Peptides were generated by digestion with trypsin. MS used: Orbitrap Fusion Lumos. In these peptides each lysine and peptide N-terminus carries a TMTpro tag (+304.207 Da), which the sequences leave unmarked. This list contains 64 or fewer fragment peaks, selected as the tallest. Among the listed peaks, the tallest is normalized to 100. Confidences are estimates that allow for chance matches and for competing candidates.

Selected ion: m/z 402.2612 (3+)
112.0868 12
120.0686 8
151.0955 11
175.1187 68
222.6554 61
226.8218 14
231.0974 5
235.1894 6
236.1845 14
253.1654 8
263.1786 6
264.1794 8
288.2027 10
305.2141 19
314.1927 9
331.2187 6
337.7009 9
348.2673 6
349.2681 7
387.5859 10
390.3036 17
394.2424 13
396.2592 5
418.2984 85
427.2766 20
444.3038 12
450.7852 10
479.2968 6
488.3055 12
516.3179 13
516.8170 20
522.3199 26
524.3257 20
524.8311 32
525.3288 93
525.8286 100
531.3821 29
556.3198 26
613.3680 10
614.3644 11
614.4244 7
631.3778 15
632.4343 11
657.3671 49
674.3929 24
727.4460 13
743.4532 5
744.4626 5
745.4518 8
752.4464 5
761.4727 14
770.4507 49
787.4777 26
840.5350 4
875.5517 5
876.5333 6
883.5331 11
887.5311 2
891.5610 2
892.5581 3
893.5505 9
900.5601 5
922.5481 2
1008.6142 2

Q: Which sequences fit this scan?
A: LLTEIRR (confidence 99%)

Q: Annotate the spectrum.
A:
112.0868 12 immonium R-NH3
120.0686 8 unassigned
151.0955 11 unassigned
175.1187 68 y1
222.6554 61 y3++
226.8218 14 unassigned
231.0974 5 internal TE
235.1894 6 unassigned
236.1845 14 unassigned
253.1654 8 unassigned
263.1786 6 unassigned
264.1794 8 unassigned
288.2027 10 unassigned
305.2141 19 intact tag
314.1927 9 y2-NH3
331.2187 6 y2
337.7009 9 y5++
348.2673 6 unassigned
349.2681 7 unassigned
387.5859 10 unassigned
390.3036 17 a1
394.2424 13 y6++
396.2592 5 precursor-H2O+++
418.2984 85 b1
427.2766 20 y3-NH3
444.3038 12 y3
450.7852 10 unassigned
479.2968 6 unassigned
488.3055 12 unassigned
516.3179 13 unassigned
516.8170 20 unassigned
522.3199 26 unassigned
524.3257 20 unassigned
524.8311 32 unassigned
525.3288 93 unassigned
525.8286 100 unassigned
531.3821 29 b2
556.3198 26 y4-NH3
613.3680 10 unassigned
614.3644 11 unassigned
614.4244 7 b3-H2O
631.3778 15 unassigned
632.4343 11 b3
657.3671 49 y5-NH3
674.3929 24 y5
727.4460 13 unassigned
743.4532 5 unassigned
744.4626 5 unassigned
745.4518 8 unassigned
752.4464 5 unassigned
761.4727 14 b4
770.4507 49 y6-NH3
787.4777 26 y6
840.5350 4 unassigned
875.5517 5 unassigned
876.5333 6 unassigned
883.5331 11 unassigned
887.5311 2 unassigned
891.5610 2 unassigned
892.5581 3 unassigned
893.5505 9 unassigned
900.5601 5 unassigned
922.5481 2 unassigned
1008.6142 2 unassigned

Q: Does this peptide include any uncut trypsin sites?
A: Count: 1. Location: after R6.

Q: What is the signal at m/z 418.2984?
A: The signal at m/z 418.2984 is annotated b1: the first residue (L), charge 1+.

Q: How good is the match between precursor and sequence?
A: Theory gives m/z 402.2614; the error is then -0.5 ppm.

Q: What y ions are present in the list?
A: y1, y2, y3, y5 and y6.